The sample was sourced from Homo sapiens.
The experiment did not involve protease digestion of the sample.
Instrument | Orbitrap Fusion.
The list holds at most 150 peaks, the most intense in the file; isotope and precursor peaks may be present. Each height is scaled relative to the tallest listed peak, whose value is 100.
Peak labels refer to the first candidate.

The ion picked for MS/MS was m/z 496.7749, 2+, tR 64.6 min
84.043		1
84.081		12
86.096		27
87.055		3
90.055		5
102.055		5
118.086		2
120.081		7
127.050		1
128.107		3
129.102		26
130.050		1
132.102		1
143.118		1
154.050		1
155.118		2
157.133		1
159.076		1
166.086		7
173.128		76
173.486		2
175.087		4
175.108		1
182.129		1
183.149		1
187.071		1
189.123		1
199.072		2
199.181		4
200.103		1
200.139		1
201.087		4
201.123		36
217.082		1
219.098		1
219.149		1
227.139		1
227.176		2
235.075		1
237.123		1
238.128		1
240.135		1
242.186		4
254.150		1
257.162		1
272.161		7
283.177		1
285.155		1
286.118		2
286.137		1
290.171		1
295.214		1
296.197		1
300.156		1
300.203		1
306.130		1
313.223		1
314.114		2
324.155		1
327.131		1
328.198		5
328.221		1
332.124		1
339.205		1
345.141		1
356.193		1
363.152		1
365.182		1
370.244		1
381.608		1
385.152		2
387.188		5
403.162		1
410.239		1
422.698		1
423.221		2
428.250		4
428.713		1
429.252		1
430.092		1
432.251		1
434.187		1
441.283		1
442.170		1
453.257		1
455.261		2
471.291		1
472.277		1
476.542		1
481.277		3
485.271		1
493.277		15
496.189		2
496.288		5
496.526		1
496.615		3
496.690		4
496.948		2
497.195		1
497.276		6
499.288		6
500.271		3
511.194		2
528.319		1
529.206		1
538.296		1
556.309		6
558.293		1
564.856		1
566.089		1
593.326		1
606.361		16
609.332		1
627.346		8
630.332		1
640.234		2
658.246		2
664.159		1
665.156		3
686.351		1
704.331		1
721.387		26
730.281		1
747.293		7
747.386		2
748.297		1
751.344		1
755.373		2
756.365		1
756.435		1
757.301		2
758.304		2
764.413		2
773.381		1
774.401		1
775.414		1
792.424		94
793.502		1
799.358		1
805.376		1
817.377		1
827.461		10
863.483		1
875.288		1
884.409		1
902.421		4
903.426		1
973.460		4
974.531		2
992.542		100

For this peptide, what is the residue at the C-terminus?
F = phenylalanine.

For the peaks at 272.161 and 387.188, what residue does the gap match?
Subtraction gives 115.027, which matches the residue mass of aspartate (D) (115.027).

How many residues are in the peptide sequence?
It has 10 residues.

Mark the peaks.
ion	m/z
y1 +F	166.086
y2 +A	237.123
y4 +AG	365.182
y5 +K	493.277
y6 +I	606.361
y7 +D	721.387
y8 +A	792.424
y9^2 +L	453.257
b2 +SL	201.123
b3 +A	272.161
b4 +D	387.188
b5 +I	500.271
b9	827.461
b3-18	254.150
a2	173.128
a5	472.277
p	992.542
internal-AD-28	159.076
internal-AD	187.071
internal-AGA	200.103
internal-KA	200.139
internal-IK	242.186
internal-KAG	257.162
internal-LAD	300.156
internal-IKA	313.223
internal-KAGA	328.198
internal-IKAG	370.244
internal-ADIK	428.250
immonium K-17	84.081
immonium L/I	86.096
immonium F	120.081
internal-ADIK iso1	429.252

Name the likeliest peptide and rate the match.
SLADIKAGAF
Certainty: 99%

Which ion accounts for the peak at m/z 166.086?
The peak at m/z 166.086 is the ion y1, which here means the last residue (F), charge 1+.

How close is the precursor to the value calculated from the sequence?
Computed m/z 496.7742, giving +1.4 ppm error.

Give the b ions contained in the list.
b2, b3, b4, b5 and b9.